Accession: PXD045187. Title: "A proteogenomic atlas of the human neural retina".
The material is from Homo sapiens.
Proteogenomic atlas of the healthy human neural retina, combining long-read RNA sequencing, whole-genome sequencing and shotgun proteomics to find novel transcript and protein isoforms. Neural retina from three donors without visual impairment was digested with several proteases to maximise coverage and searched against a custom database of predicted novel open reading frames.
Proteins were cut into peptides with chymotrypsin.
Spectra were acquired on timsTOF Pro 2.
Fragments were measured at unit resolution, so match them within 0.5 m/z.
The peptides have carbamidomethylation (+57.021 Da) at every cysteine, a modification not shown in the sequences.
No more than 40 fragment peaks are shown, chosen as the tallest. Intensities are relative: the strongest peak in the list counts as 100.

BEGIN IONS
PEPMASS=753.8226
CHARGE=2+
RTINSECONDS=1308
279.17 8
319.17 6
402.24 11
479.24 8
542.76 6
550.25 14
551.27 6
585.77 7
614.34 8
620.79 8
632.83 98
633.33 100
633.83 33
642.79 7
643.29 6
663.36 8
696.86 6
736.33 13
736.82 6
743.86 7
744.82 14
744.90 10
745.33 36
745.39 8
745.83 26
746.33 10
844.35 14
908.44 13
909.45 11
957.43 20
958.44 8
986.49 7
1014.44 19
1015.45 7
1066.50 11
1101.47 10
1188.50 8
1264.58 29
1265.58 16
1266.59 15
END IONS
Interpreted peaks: 319.17: y2 +NW; 550.25: y5 +GSS; 663.36: y6 +L; 402.24: b4; 614.34: b6 +PD; 844.35: b8 +DD; 957.43: b9 +L; 479.24: b9 2+; 1014.44: b10 +G; 1101.47: b11 +S; 1188.50: b12 +S; 585.77: b12-H2O 2+; 642.79: b13-H2O 2+; 986.49: a10; 744.82: precursor-H2O 2+; 551.27: y5 M+1; 958.44: b9 M+1; 1015.45: b10 M+1
Candidate: RSASPDDDLGSSNW [very high]
Mods: none | Elemental formula: C61H91N19O26 | Intensity explained: 28% | Backbone bonds with an ion: 7 of 13 | Protein's organism: Homo sapiens | Residues whose order the peaks leave open: R1-S4, P5-D6, N13-W14